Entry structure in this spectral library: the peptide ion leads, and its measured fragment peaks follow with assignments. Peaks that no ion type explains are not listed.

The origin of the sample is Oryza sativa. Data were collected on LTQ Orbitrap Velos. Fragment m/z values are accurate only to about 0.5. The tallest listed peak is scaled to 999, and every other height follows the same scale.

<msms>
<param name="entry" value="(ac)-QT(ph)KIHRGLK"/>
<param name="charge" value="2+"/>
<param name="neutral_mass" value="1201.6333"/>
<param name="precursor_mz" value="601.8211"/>
<mz>110.1 129.1 147.1 260.2 334.2 423.3 473.2 480.3 610.3 611.3 858.4 915.5 926.4 934.5 935.5 943.5 944.4</mz>
<ab>999 244 469 190 52 61 37 191 171 41 127 47 36 168 63 126 60</ab>
<label>"imm. H" "y1-18" "y1" "y2" "b2-18" "b7-98^2" "y4" "b3" "y5" "y5 iso1" "a6" "a7" "b7-17" "y8-98" "y8-98 iso1" "b7" "b7 iso1"</label>
</msms>
Estimated confidence: 0.99

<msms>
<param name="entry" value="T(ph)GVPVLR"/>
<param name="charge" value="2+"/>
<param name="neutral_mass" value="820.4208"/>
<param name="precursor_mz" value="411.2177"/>
<mz>239.0 321.0 387.3 435.2 436.1 640.3</mz>
<ab>120 103 148 999 237 106</ab>
<label>"b2" "y6^2" "y3" "b4" "b4 iso1" "y6"</label>
</msms>
Estimated confidence: 0.85